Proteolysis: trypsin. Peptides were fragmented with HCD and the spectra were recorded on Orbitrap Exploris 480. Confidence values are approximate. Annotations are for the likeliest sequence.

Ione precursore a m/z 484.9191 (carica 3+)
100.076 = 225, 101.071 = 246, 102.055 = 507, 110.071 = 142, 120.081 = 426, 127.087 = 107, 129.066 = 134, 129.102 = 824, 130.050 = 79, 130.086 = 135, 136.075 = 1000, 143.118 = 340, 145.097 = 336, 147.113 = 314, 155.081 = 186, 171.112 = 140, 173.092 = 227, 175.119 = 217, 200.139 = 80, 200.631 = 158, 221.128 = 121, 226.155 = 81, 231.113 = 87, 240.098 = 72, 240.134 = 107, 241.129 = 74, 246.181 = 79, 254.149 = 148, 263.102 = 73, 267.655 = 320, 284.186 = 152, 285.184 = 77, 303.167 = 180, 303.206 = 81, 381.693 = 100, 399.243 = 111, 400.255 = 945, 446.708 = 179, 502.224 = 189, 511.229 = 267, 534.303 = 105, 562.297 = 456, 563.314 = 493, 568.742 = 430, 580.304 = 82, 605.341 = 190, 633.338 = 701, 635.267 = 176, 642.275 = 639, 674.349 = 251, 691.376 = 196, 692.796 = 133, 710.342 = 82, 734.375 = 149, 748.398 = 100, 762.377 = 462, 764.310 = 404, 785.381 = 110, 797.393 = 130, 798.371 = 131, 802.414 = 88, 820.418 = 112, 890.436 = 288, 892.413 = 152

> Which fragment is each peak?
- 147.113: y(1) +K
- 246.181: y(2) +V
- 400.255: y(4) +PG
- 200.631: y(4) 2+
- 563.314: y(5) +Y
- 691.376: y(6) +Q
- 820.418: y(7) +E
- 562.297: b(4)
- 633.338: b(5) +A
- 762.377: b(6) +E
- 381.693: b(6) 2+
- 890.436: b(7) +Q
- 129.102: y(1)-H2O
- 130.086: y(1)-NH3
- 674.349: y(6)-NH3
- 802.414: y(7)-H2O
- 127.087: b(2)-NH3 2+
- 534.303: a(4)
- 605.341: a(5)
- 254.149: int. PGV
- 101.071: Q immonium
- 102.055: E immonium
- 136.075: Y immonium

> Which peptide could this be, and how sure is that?
* IREYAEQYPGVK (prob. 0.99)

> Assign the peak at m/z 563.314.
The ion at m/z 563.314 is y(5), corresponding to the last 5 residues (YPGVK), charge 1+.

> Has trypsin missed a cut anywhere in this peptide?
The missed-cleavage count is 1, with no cut after R2.